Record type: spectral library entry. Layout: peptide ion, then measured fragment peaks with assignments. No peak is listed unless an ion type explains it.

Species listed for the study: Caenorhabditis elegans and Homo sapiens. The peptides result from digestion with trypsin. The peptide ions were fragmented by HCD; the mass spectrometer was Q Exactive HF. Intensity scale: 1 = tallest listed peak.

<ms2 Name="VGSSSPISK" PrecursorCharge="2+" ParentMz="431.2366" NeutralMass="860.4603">
<mz>60.044 70.065 72.081 84.081 86.096 129.102 130.086 147.112 157.061 157.097 175.071 183.148 185.092 211.143 216.135 234.144 244.129 298.176 444.280 531.315 618.346 705.379 744.383 762.394</mz>
<intensity>0.02 0.06 1.00 0.05 0.13 0.13 0.03 0.06 0.01 0.15 0.01 0.02 0.01 0.01 0.02 0.07 0.01 0.02 0.07 0.02 0.01 0.03 0.01 0.03</intensity>
<assignment>"immonium S" "immonium P" "immonium V" "immonium K-NH3" "immonium L/I" "a2" "y1-NH3" "y1" "int SS-H2O" "b2" "int SS" "int PI-CO" "int SP" "int PI" "a3" "y2" "b3" "int SPI" "y4" "y5" "y6" "y7" "y8-H2O" "y8"</assignment>
</ms2>
Conf.: confident